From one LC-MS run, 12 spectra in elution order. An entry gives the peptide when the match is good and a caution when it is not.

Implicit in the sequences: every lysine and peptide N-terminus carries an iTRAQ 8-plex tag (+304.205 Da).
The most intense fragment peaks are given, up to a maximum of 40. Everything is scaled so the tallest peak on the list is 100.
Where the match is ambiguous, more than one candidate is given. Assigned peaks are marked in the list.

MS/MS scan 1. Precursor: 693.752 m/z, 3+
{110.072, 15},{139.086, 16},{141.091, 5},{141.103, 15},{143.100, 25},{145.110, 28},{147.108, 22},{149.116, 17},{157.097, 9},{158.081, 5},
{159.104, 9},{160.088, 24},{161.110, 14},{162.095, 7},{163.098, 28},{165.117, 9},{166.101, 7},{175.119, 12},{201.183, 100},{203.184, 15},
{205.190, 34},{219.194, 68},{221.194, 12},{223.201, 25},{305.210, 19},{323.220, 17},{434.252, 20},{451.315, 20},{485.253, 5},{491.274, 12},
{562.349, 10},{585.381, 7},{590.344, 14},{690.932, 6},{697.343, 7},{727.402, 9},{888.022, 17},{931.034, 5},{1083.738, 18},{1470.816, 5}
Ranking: unidentified

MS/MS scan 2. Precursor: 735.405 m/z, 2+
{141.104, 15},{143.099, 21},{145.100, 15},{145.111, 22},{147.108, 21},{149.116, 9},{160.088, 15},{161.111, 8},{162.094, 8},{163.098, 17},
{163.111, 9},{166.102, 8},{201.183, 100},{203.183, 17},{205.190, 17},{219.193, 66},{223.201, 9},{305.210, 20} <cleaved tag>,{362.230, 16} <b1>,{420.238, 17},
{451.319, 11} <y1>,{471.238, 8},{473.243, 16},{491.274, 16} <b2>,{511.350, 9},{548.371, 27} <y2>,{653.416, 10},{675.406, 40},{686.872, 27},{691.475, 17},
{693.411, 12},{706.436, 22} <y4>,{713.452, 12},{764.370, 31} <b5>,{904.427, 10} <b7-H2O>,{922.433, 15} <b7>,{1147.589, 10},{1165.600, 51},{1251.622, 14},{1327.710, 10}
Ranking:
  GETGDTGPK (0.80)

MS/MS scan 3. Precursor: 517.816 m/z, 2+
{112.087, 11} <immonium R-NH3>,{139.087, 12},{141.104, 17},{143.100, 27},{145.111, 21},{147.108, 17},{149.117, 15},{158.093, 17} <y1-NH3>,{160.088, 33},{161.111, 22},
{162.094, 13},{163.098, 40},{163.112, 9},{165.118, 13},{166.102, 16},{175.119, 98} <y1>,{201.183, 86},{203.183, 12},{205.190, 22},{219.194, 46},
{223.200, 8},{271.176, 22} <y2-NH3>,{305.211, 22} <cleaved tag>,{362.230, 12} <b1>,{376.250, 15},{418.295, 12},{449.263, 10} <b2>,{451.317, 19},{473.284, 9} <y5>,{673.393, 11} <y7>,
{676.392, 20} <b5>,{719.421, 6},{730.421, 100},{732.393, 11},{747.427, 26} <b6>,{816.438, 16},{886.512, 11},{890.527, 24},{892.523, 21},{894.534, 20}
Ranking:
  GSLGGAIR (0.85)
Backbone bonds with an ion: 6 of 7 | Taxon: Acanthochromis polyacanthus | Order not shown by the fragments: none

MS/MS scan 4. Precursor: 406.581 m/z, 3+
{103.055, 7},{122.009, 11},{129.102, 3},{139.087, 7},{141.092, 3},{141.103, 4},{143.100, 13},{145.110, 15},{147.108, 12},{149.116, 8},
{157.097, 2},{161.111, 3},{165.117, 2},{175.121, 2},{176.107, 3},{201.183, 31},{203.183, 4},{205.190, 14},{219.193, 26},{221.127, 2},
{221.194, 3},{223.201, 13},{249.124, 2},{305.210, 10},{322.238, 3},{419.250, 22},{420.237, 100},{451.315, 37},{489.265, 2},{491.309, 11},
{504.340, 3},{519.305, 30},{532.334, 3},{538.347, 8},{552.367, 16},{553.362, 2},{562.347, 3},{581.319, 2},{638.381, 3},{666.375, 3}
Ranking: no reliable match

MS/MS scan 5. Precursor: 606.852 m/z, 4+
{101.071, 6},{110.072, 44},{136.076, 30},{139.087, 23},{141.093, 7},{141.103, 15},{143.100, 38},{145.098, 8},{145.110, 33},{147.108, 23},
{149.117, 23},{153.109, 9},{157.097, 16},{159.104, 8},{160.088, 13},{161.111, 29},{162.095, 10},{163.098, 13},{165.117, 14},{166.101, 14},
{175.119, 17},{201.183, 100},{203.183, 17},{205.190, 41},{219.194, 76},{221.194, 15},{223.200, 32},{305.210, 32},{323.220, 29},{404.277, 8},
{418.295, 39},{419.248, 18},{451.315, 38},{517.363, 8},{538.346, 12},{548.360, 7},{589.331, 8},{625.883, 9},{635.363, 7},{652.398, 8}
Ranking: no peptide assigned

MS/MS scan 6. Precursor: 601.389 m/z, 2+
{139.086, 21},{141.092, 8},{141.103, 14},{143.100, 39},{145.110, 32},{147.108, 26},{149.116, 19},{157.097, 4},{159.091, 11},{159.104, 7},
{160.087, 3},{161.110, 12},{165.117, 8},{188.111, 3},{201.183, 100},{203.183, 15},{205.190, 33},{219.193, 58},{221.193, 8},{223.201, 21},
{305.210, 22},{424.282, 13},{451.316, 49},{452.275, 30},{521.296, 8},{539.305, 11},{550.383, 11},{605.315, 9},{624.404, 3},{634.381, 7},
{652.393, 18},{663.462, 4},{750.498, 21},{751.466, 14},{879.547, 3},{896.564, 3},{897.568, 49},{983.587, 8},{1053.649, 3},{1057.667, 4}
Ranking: no confident match

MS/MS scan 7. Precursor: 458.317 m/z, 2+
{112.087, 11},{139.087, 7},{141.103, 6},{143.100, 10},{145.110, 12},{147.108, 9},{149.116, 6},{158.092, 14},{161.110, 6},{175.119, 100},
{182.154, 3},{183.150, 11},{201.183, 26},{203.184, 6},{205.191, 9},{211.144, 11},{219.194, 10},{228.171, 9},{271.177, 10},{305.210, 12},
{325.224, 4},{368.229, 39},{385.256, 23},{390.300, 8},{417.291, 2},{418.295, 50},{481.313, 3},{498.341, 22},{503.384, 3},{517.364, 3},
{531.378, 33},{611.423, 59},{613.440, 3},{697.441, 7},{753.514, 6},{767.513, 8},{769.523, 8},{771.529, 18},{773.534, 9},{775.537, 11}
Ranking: unknown

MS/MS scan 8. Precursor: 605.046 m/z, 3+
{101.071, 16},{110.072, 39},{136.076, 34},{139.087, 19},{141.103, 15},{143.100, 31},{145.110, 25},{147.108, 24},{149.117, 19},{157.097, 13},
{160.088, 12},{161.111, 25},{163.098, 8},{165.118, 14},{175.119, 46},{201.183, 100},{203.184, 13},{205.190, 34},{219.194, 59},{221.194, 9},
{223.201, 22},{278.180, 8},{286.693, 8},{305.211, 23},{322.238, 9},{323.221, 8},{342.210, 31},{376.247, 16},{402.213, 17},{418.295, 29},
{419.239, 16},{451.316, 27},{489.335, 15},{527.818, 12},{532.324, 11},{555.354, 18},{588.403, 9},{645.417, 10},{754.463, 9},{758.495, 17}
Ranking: unidentified

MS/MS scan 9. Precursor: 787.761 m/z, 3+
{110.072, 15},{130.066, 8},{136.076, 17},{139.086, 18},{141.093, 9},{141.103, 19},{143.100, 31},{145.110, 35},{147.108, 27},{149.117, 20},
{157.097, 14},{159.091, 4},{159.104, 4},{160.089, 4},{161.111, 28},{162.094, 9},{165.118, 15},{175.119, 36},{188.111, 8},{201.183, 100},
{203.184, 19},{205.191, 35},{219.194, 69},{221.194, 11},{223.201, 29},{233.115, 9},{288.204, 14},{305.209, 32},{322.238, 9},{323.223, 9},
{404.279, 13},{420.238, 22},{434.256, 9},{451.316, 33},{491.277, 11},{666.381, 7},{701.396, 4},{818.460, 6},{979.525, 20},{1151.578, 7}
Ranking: no reliable match

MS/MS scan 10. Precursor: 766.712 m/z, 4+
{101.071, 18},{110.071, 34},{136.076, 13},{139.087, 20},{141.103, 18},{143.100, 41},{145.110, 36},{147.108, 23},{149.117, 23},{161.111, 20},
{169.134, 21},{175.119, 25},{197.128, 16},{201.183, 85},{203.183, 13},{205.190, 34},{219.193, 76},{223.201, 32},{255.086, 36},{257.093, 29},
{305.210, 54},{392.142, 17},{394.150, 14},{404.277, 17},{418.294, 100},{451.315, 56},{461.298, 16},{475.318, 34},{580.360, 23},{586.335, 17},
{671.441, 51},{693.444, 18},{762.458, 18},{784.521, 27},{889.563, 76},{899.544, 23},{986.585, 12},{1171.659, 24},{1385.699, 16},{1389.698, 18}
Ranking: none found
Part of the spectrum fits: IGPVLDSNALQTEVKPVLEK (4+), giving y1 451.315, b2 475.318, y2 580.360, b4 671.441, y3 693.444, b5 784.521, y5 889.563, b7 986.585, b9 1171.659

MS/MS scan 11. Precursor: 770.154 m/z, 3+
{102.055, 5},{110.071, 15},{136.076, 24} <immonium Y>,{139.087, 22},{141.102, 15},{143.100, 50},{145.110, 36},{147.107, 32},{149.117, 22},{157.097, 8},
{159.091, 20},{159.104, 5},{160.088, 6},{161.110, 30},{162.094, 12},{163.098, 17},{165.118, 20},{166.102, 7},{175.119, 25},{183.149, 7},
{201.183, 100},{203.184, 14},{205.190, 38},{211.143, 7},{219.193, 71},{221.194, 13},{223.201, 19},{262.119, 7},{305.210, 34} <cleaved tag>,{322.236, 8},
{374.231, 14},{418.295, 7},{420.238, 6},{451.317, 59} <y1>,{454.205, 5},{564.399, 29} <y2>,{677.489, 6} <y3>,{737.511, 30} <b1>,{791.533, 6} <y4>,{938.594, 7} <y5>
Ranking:
  KPLLFYFNILK (0.90)
Backbone bonds with an ion: 6 of 10 | Order not shown by the fragments: P2-Y6

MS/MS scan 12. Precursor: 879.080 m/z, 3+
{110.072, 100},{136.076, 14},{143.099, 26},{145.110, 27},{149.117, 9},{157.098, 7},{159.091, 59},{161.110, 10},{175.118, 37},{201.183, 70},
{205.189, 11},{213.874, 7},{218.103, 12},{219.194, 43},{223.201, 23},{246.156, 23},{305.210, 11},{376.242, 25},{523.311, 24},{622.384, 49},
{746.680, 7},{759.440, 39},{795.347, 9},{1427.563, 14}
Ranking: unidentified

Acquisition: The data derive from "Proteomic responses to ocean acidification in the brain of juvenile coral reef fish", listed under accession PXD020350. Organism(s): Acanthochromis polyacanthus. Sample details: material: whole brain; time: juvenile, 5 weeks old; extract: protein, tryptic peptides, SCX fractionated; mixed channels: control and elevated CO2 (short-term, long-term, inter-generational) for sensitive and tolerant parental phenotypes. Digestion of the proteins employed trypsin. Spectrometer: Q Exactive HF.